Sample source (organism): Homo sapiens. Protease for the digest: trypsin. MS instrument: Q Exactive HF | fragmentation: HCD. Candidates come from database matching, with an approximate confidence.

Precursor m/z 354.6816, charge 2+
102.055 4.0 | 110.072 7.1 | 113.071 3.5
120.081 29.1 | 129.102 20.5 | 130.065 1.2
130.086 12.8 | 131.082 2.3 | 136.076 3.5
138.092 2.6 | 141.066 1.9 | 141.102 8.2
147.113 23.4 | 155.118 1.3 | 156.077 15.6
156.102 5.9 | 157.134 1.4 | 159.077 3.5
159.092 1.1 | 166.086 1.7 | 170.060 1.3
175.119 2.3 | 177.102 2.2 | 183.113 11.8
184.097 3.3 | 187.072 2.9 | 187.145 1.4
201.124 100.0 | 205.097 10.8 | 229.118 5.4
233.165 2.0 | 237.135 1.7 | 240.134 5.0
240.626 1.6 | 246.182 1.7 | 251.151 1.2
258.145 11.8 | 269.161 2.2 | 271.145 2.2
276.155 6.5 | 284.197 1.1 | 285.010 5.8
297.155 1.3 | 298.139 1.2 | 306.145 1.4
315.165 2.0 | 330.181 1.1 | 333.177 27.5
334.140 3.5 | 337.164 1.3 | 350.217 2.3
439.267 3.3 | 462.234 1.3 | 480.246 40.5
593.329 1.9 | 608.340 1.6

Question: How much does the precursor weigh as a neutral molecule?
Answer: Result 707.349 Da; calc: (m/z − 1.00728) × 2.

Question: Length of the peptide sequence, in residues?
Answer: It has 7 residues.

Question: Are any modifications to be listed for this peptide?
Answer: Negative.

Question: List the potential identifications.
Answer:
1. LDFGSGL, probability 0.85
2. something unlisted, probability 0.15

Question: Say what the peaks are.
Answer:
imm. F 120.081
int FG-CO 177.102
a2 201.124
int FG 205.097
b2 229.118
y3-H2O 258.145
y3 276.155
y4-H2O 315.165
y4 333.177
y5-H2O 462.234
y5 480.246

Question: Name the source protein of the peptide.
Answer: Transient receptor potential cation channel subfamily V member 2 (TRPV2, Q9Y5S1), residues 30 to 36.

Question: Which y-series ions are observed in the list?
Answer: y3, y4 and y5.